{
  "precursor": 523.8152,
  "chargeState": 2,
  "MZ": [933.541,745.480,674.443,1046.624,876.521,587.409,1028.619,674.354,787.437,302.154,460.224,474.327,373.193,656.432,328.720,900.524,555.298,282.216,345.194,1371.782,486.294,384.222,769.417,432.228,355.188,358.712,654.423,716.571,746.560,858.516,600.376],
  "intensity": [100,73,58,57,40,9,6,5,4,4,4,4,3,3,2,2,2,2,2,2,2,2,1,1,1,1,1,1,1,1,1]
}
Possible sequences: {"IGMASLK[hydroxyisobutyryl]IK": 0.90}
Theoretical neutral mass: 1045.6206 Da | Mass error: -4.5 ppm | Explained intensity: 94% | Backbone bonds with an ion: 8 of 8 | Order not fixed by the main ion series: none
Peak assignments:
b3+ 302.154
y5-H2O++ 328.720
a4+ 345.194
b4+ 373.193
a5+ 432.228
b5+ 460.224
y3+ 474.327
int(ASLK[hydroxyisobutyryl]) 486.294
b6-H2O+ 555.298
y4+ 587.409
y5-H2O+ 656.432
y5+ 674.443
y6+ 745.480
b7+ 787.437
y7-H2O+ 858.516
y7+ 876.521
b8+ 900.524
y8+ 933.541
prec+ 1046.624

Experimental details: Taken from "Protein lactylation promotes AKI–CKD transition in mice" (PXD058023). Species of origin: Mus musculus. Experimental condition: material: kidney. Proteolysis was carried out with trypsin. The instrument was timsTOF Pro. Peaks come from MaxQuant's processed lists, in which most multiply charged fragments are given as 1+.